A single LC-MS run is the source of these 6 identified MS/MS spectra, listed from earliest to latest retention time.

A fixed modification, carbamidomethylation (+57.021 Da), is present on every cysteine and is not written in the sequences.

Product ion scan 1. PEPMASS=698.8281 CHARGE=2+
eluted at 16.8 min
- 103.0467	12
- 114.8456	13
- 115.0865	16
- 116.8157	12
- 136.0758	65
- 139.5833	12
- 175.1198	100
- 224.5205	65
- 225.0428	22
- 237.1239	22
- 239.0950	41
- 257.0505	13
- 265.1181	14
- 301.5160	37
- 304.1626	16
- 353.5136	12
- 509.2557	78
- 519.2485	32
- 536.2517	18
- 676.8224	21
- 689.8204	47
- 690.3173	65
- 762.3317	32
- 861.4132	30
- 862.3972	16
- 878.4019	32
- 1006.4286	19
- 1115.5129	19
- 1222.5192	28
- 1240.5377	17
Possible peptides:
1. YTDRVNEQSER, secure, 99%
Precursor error: +2.7 ppm
Explained intensity: 65%
Peak annotations:
- 103.0467	12 unknown
- 114.8456	13 unknown
- 115.0865	16 unknown
- 116.8157	12 unknown
- 136.0758	65 imm Y
- 139.5833	12 unknown
- 175.1198	100 y1
- 224.5205	65 unknown
- 225.0428	22 unknown
- 237.1239	22 a2
- 239.0950	41 unknown
- 257.0505	13 unknown
- 265.1181	14 b2
- 301.5160	37 unknown
- 304.1626	16 y2
- 353.5136	12 unknown
- 509.2557	78 y8(2+)
- 519.2485	32 y4
- 536.2517	18 b4
- 676.8224	21 unknown
- 689.8204	47 precursor-H2O(2+)
- 690.3173	65 precursor-NH3(2+)
- 762.3317	32 y6
- 861.4132	30 y7
- 862.3972	16 unknown
- 878.4019	32 b7
- 1006.4286	19 unknown
- 1115.5129	19 y9-NH3
- 1222.5192	28 b10
- 1240.5377	17 unknown

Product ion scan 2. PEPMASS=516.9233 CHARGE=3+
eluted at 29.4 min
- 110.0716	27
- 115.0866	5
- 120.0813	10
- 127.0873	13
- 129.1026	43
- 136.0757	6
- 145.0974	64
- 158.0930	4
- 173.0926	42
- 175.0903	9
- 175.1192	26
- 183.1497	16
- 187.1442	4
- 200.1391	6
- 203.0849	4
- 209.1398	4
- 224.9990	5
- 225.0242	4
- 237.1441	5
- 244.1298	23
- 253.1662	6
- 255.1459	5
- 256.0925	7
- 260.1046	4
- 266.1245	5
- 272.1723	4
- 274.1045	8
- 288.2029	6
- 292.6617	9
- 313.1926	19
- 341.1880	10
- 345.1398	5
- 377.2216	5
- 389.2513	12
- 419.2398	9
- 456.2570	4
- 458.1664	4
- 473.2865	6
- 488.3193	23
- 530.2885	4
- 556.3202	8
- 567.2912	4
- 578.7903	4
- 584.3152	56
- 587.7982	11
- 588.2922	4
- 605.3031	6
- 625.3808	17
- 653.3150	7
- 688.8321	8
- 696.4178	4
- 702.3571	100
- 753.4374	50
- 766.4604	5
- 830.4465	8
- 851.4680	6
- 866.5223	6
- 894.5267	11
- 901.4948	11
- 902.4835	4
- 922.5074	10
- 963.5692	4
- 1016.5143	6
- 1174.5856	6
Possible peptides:
1. TAAMGTDAKPGEFPR, secure, 99%
Precursor error: +5.1 ppm
Explained intensity: 48%
Peak annotations:
- 110.0716	27 unknown
- 115.0866	5 unknown
- 120.0813	10 imm F
- 127.0873	13 unknown
- 129.1026	43 unknown
- 136.0757	6 unknown
- 145.0974	64 a2
- 158.0930	4 y1-NH3
- 173.0926	42 b2
- 175.0903	9 internal-AM-CO
- 175.1192	26 y1
- 183.1497	16 unknown
- 187.1442	4 unknown
- 200.1391	6 internal-AK
- 203.0849	4 internal-AM
- 209.1398	4 unknown
- 224.9990	5 unknown
- 225.0242	4 unknown
- 237.1441	5 unknown
- 244.1298	23 b3
- 253.1662	6 unknown
- 255.1459	5 y2-NH3
- 256.0925	7 internal-GTD-H2O
- 260.1046	4 internal-AMG
- 266.1245	5 unknown
- 272.1723	4 y2
- 274.1045	8 internal-GTD
- 288.2029	6 unknown
- 292.6617	9 unknown
- 313.1926	19 unknown
- 341.1880	10 unknown
- 345.1398	5 internal-GTDA
- 377.2216	5 unknown
- 389.2513	12 unknown
- 419.2398	9 y3
- 456.2570	4 unknown
- 458.1664	4 unknown
- 473.2865	6 unknown
- 488.3193	23 unknown
- 530.2885	4 unknown
- 556.3202	8 unknown
- 567.2912	4 unknown
- 578.7903	4 y11-H2O(2+)
- 584.3152	56 unknown
- 587.7982	11 y11(2+)
- 588.2922	4 unknown
- 605.3031	6 y5
- 625.3808	17 unknown
- 653.3150	7 y12(2+)
- 688.8321	8 y13(2+)
- 696.4178	4 unknown
- 702.3571	100 y6
- 753.4374	50 unknown
- 766.4604	5 unknown
- 830.4465	8 y7
- 851.4680	6 unknown
- 866.5223	6 unknown
- 894.5267	11 unknown
- 901.4948	11 y8
- 902.4835	4 unknown
- 922.5074	10 unknown
- 963.5692	4 unknown
- 1016.5143	6 y9
- 1174.5856	6 y11
Looks chimeric with: LREGQPIGAHVTLR (3+), giving y2 288.2029, y3 389.2513, b4 456.2570, y4 488.3193, b5 584.3152, y5 625.3808, y6 696.4178, y7 753.4374, b8 851.4680, y8 866.5223, b9 922.5074, y9 963.5692

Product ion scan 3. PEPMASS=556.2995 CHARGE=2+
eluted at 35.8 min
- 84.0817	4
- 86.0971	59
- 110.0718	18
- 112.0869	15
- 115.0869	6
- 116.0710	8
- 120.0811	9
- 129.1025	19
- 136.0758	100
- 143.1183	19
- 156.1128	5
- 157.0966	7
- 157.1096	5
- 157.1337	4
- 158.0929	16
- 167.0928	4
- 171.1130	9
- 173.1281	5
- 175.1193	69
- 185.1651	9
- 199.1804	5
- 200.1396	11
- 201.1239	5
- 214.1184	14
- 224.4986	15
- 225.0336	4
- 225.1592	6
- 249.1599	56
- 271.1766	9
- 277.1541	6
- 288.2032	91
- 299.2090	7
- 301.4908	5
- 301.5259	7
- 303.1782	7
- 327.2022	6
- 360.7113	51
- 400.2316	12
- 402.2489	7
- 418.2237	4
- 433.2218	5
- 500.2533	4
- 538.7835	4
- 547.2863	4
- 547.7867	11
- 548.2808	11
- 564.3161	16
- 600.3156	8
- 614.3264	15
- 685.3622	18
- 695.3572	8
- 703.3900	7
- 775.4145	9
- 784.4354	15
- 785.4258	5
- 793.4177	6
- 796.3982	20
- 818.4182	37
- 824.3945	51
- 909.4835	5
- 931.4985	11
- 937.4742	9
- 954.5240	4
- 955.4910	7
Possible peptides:
1. YIDRFELR, secure, 99%
Precursor error: +2.0 ppm
Explained intensity: 68%
Peak annotations:
- 84.0817	4 unknown
- 86.0971	59 imm L/I
- 110.0718	18 unknown
- 112.0869	15 imm R-NH3
- 115.0869	6 unknown
- 116.0710	8 unknown
- 120.0811	9 imm F
- 129.1025	19 unknown
- 136.0758	100 imm Y
- 143.1183	19 unknown
- 156.1128	5 unknown
- 157.0966	7 unknown
- 157.1096	5 y1-H2O
- 157.1337	4 unknown
- 158.0929	16 y1-NH3
- 167.0928	4 unknown
- 171.1130	9 unknown
- 173.1281	5 unknown
- 175.1193	69 y1
- 185.1651	9 unknown
- 199.1804	5 unknown
- 200.1396	11 unknown
- 201.1239	5 unknown
- 214.1184	14 unknown
- 224.4986	15 unknown
- 225.0336	4 unknown
- 225.1592	6 unknown
- 249.1599	56 a2
- 271.1766	9 y2-NH3
- 277.1541	6 b2
- 288.2032	91 y2
- 299.2090	7 unknown
- 301.4908	5 unknown
- 301.5259	7 unknown
- 303.1782	7 unknown
- 327.2022	6 unknown
- 360.7113	51 y5(2+)
- 400.2316	12 unknown
- 402.2489	7 unknown
- 418.2237	4 y6(2+)
- 433.2218	5 internal-RFE
- 500.2533	4 unknown
- 538.7835	4 unknown
- 547.2863	4 precursor-H2O(2+)
- 547.7867	11 precursor-NH3(2+)
- 548.2808	11 b4
- 564.3161	16 y4
- 600.3156	8 unknown
- 614.3264	15 unknown
- 685.3622	18 unknown
- 695.3572	8 b5
- 703.3900	7 y5-NH3
- 775.4145	9 unknown
- 784.4354	15 unknown
- 785.4258	5 unknown
- 793.4177	6 unknown
- 796.3982	20 a6
- 818.4182	37 y6-NH3
- 824.3945	51 b6
- 909.4835	5 a7
- 931.4985	11 y7-NH3
- 937.4742	9 b7
- 954.5240	4 unknown
- 955.4910	7 unknown

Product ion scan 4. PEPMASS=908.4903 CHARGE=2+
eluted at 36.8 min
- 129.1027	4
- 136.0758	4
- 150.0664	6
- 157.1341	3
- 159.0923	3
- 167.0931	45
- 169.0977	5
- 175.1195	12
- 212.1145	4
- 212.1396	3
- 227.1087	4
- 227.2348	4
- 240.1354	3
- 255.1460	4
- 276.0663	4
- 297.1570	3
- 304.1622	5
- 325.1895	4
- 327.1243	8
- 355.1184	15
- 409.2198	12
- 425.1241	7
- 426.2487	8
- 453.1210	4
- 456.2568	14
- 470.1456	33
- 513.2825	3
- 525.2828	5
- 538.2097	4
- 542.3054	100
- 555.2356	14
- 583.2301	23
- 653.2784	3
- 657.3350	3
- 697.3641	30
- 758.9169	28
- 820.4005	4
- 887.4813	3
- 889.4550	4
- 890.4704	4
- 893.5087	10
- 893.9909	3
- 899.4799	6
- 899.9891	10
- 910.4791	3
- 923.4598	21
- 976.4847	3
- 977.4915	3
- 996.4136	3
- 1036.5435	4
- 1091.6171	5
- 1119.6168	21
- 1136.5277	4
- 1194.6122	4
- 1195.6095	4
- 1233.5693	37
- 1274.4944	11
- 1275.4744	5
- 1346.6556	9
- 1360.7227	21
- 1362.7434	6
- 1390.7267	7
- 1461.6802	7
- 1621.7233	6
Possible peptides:
1. ALDRPVQLPEPSSPGPR, secure, 99%
Precursor error: +1.2 ppm
Explained intensity: 33%
Peak annotations:
- 129.1027	4 unknown
- 136.0758	4 unknown
- 150.0664	6 unknown
- 157.1341	3 a2
- 159.0923	3 unknown
- 167.0931	45 unknown
- 169.0977	5 unknown
- 175.1195	12 y1
- 212.1145	4 unknown
- 212.1396	3 unknown
- 227.1087	4 unknown
- 227.2348	4 unknown
- 240.1354	3 unknown
- 255.1460	4 y2-NH3
- 276.0663	4 unknown
- 297.1570	3 unknown
- 304.1622	5 unknown
- 325.1895	4 internal-PVQ
- 327.1243	8 unknown
- 355.1184	15 unknown
- 409.2198	12 y4-NH3
- 425.1241	7 unknown
- 426.2487	8 y4
- 453.1210	4 unknown
- 456.2568	14 b4
- 470.1456	33 unknown
- 513.2825	3 y5
- 525.2828	5 unknown
- 538.2097	4 unknown
- 542.3054	100 unknown
- 555.2356	14 unknown
- 583.2301	23 unknown
- 653.2784	3 unknown
- 657.3350	3 unknown
- 697.3641	30 y7
- 758.9169	28 y14(2+)
- 820.4005	4 unknown
- 887.4813	3 unknown
- 889.4550	4 unknown
- 890.4704	4 unknown
- 893.5087	10 unknown
- 893.9909	3 unknown
- 899.4799	6 precursor-H2O(2+)
- 899.9891	10 precursor-H2O(2+)+i
- 910.4791	3 unknown
- 923.4598	21 y9
- 976.4847	3 unknown
- 977.4915	3 unknown
- 996.4136	3 unknown
- 1036.5435	4 y10
- 1091.6171	5 a10
- 1119.6168	21 b10
- 1136.5277	4 unknown
- 1194.6122	4 unknown
- 1195.6095	4 unknown
- 1233.5693	37 unknown
- 1274.4944	11 unknown
- 1275.4744	5 unknown
- 1346.6556	9 unknown
- 1360.7227	21 y13
- 1362.7434	6 a13
- 1390.7267	7 b13
- 1461.6802	7 unknown
- 1621.7233	6 unknown

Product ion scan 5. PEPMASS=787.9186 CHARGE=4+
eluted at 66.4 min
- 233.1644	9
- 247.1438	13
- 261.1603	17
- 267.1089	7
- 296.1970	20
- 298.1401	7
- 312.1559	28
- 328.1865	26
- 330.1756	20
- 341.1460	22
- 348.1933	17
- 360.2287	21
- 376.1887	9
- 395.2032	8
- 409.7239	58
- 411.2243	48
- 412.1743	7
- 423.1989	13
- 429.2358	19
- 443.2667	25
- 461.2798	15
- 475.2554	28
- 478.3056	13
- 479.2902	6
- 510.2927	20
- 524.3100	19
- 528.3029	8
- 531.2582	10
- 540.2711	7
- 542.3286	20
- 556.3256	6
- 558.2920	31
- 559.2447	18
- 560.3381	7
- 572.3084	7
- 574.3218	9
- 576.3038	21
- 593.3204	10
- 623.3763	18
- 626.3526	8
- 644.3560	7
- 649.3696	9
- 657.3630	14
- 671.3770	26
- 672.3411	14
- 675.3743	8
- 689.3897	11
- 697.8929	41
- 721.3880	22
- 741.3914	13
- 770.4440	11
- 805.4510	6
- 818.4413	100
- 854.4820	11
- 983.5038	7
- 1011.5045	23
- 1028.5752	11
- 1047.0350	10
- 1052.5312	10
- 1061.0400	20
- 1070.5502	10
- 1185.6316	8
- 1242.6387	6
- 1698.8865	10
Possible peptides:
1. KPIESWLTDMDGVLIHEGVPIPGADAFIK, probable, 90%
Precursor error: +4.4 ppm
Explained intensity: 37%
Peak annotations:
- 233.1644	9 unknown
- 247.1438	13 unknown
- 261.1603	17 unknown
- 267.1089	7 unknown
- 296.1970	20 unknown
- 298.1401	7 unknown
- 312.1559	28 unknown
- 328.1865	26 unknown
- 330.1756	20 unknown
- 341.1460	22 internal-PGAD
- 348.1933	17 unknown
- 360.2287	21 unknown
- 376.1887	9 unknown
- 395.2032	8 unknown
- 409.7239	58 y8(2+)
- 411.2243	48 unknown
- 412.1743	7 unknown
- 423.1989	13 internal-HEGV
- 429.2358	19 unknown
- 443.2667	25 unknown
- 461.2798	15 y4-NH3
- 475.2554	28 unknown
- 478.3056	13 y4
- 479.2902	6 unknown
- 510.2927	20 unknown
- 524.3100	19 unknown
- 528.3029	8 unknown
- 531.2582	10 unknown
- 540.2711	7 unknown
- 542.3286	20 unknown
- 556.3256	6 unknown
- 558.2920	31 unknown
- 559.2447	18 unknown
- 560.3381	7 unknown
- 572.3084	7 unknown
- 574.3218	9 unknown
- 576.3038	21 y5-NH3
- 593.3204	10 y5
- 623.3763	18 unknown
- 626.3526	8 unknown
- 644.3560	7 unknown
- 649.3696	9 unknown
- 657.3630	14 y13(2+)
- 671.3770	26 unknown
- 672.3411	14 unknown
- 675.3743	8 unknown
- 689.3897	11 unknown
- 697.8929	41 unknown
- 721.3880	22 y7
- 741.3914	13 b6
- 770.4440	11 unknown
- 805.4510	6 unknown
- 818.4413	100 y8
- 854.4820	11 b7
- 983.5038	7 unknown
- 1011.5045	23 b18(2+)
- 1028.5752	11 y10
- 1047.0350	10 unknown
- 1052.5312	10 b9-H2O
- 1061.0400	20 b19(2+)
- 1070.5502	10 b9
- 1185.6316	8 unknown
- 1242.6387	6 unknown
- 1698.8865	10 b15

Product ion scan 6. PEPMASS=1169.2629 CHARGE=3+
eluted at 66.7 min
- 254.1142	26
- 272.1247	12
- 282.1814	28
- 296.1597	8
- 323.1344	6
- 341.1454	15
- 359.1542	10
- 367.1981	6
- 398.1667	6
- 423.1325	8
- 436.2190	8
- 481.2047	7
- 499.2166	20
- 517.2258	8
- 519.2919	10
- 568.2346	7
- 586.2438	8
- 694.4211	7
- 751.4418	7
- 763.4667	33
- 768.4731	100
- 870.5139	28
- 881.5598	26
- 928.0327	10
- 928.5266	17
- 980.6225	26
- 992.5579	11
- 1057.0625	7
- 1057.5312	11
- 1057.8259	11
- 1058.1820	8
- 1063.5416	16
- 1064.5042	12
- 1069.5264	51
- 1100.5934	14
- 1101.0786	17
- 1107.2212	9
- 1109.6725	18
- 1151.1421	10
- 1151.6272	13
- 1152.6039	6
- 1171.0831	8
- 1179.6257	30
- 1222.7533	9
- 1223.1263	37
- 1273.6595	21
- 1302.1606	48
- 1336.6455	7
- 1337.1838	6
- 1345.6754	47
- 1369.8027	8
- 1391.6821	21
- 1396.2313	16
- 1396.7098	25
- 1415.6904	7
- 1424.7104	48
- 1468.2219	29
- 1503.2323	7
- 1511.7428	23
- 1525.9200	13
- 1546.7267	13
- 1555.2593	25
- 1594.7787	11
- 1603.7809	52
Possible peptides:
1. VSLPSSSGTSGTSGTSEEDVDRFLEVLPGLVAGVR, secure, 99%
Precursor error: +2.4 ppm
Explained intensity: 77%
Peak annotations:
- 254.1142	26 internal-PSS-H2O
- 272.1247	12 internal-PSS
- 282.1814	28 b3-H2O
- 296.1597	8 unknown
- 323.1344	6 unknown
- 341.1454	15 unknown
- 359.1542	10 internal-PSSS
- 367.1981	6 unknown
- 398.1667	6 unknown
- 423.1325	8 unknown
- 436.2190	8 unknown
- 481.2047	7 unknown
- 499.2166	20 unknown
- 517.2258	8 internal-PSSSGT
- 519.2919	10 unknown
- 568.2346	7 unknown
- 586.2438	8 unknown
- 694.4211	7 unknown
- 751.4418	7 y8-NH3
- 763.4667	33 y14(2+)
- 768.4731	100 y8
- 870.5139	28 y16(2+)
- 881.5598	26 y9
- 928.0327	10 y17(2+)
- 928.5266	17 y17(2+)+i
- 980.6225	26 y10
- 992.5579	11 y18(2+)
- 1057.0625	7 y19(2+)
- 1057.5312	11 unknown
- 1057.8259	11 unknown
- 1058.1820	8 unknown
- 1063.5416	16 unknown
- 1064.5042	12 unknown
- 1069.5264	51 y32(3+)
- 1100.5934	14 y20(2+)
- 1101.0786	17 unknown
- 1107.2212	9 y33(3+)
- 1109.6725	18 y11
- 1151.1421	10 unknown
- 1151.6272	13 unknown
- 1152.6039	6 unknown
- 1171.0831	8 y22-NH3(2+)
- 1179.6257	30 y22(2+)
- 1222.7533	9 y12
- 1223.1263	37 y23(2+)
- 1273.6595	21 y24(2+)
- 1302.1606	48 y25(2+)
- 1336.6455	7 unknown
- 1337.1838	6 y26-NH3(2+)
- 1345.6754	47 y26(2+)
- 1369.8027	8 y13
- 1391.6821	21 unknown
- 1396.2313	16 y27(2+)
- 1396.7098	25 unknown
- 1415.6904	7 y28-H2O(2+)
- 1424.7104	48 y28(2+)
- 1468.2219	29 y29(2+)
- 1503.2323	7 b30(2+)
- 1511.7428	23 y30(2+)
- 1525.9200	13 y14
- 1546.7267	13 y31-NH3(2+)
- 1555.2593	25 y31(2+)
- 1594.7787	11 y32-H2O(2+)
- 1603.7809	52 y32(2+)

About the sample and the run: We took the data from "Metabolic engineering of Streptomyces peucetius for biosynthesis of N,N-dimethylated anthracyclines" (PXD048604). Sampled organism(s): Streptomyces peucetius subsp. caesius. The proteins were cleaved with trypsin. Mass spectrometer Q Exactive HF, fragmentation HCD.